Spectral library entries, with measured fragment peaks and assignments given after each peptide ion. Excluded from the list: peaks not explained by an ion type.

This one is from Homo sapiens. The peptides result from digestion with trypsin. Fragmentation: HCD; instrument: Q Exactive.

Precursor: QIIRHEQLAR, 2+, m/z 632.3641
#1 101.071; 72 "a1"
#2 175.119; 298 "y1"
#3 199.181; 107 "internal II-CO"
#4 227.175; 42 "internal II"
#5 228.142; 935 "y2-H2O"
#6 242.150; 157 "b2"
#7 246.153; 715 "y2"
#8 359.237; 207 "y3"
#9 444.243; 237 "b7-H2O++"
#10 520.328; 288 "internal IIRH"
#11 759.426; 59 "b6-H2O"
#12 760.406; 136 "b6-NH3"
#13 777.429; 906 "b6"
#14 887.480; 151 "b7-H2O"
#15 888.463; 372 "b7-NH3"
#16 905.488; 999 "b7"
#17 1018.572; 284 "b8"
Confidence: good, 90%